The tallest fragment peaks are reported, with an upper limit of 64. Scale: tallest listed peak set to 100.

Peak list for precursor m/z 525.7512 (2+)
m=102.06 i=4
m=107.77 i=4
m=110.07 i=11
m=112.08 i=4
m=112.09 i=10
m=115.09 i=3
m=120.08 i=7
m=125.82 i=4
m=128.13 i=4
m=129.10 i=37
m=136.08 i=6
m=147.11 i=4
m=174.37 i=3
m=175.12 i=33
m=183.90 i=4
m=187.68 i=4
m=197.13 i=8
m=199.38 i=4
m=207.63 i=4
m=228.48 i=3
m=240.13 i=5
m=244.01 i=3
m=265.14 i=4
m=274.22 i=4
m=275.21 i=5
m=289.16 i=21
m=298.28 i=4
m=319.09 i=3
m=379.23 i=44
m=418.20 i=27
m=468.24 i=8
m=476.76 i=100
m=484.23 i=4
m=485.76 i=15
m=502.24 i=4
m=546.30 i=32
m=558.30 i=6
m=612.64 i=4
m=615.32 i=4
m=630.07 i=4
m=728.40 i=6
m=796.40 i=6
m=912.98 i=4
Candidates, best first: no reliable match
Neutral mass: 1049.488 Da

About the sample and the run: Organism(s): Homo sapiens. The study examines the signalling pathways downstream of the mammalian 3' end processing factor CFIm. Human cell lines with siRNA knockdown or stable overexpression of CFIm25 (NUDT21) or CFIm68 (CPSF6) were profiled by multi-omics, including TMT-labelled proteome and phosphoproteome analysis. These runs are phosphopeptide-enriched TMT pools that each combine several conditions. Sample details: material: cultured cells (cell line). Mass spectrometer: Q Exactive HF.